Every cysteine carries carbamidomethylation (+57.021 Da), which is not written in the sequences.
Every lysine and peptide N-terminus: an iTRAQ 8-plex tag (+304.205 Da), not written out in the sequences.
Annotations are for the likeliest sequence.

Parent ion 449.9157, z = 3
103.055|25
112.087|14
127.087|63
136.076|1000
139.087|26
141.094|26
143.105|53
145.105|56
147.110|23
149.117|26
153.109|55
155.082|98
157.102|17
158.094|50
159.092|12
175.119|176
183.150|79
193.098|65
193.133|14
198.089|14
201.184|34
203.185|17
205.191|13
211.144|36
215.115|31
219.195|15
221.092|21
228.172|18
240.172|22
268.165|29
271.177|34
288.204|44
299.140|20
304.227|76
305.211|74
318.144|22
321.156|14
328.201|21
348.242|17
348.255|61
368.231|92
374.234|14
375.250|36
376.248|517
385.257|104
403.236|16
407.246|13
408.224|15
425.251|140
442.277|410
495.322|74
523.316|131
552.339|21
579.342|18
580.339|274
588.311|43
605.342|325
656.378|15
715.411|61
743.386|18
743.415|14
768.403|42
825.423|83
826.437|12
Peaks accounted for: 175.119 y1 +R | 288.204 y2 +L | 385.257 y3 +P | 193.133 y3 2+ | 442.277 y4 +G | 605.342 y5 +Y | 768.403 y6 +Y | 825.423 y7 +G | 376.248 b1 +A | 523.316 b2 +F | 580.339 b3 +G | 743.415 b4 +Y | 158.094 y1-NH3 | 271.177 y2-NH3 | 368.231 y3-NH3 | 425.251 y4-NH3 | 588.311 y5-NH3 | 348.255 a1 | 495.322 a2 | 552.339 a3 | 715.411 a4 | 127.087 int GP-CO | 155.082 int GP | 183.150 int PL-CO | 193.098 int GY-CO | 211.144 int PL | 221.092 int GY | 268.165 int GPL | 318.144 int YGP | 112.087 imm. R-NH3 | 136.076 imm. Y | 305.211 intact tag
Putative peptide: AFGYYGPLR (confidence 99%)
Chemical formula: C58[13C]7H94N15[15N]O15
Monoisotopic mass: 1346.7290 Da
Protein match: RRM domain-containing protein (SRSF3, A0ABI7WTN3)
Position in protein: 76-84
Organism: Felis catus
Neutral mass: 1346.725 Da
Order not shown by the fragments: none

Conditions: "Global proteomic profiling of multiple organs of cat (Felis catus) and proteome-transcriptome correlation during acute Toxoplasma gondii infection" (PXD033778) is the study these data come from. The sample was prepared from Felis catus. Conditions of this sample: time: 7 days post-infection. Cleaved with trypsin. Tandem mass spectra were obtained on TripleTOF 5600.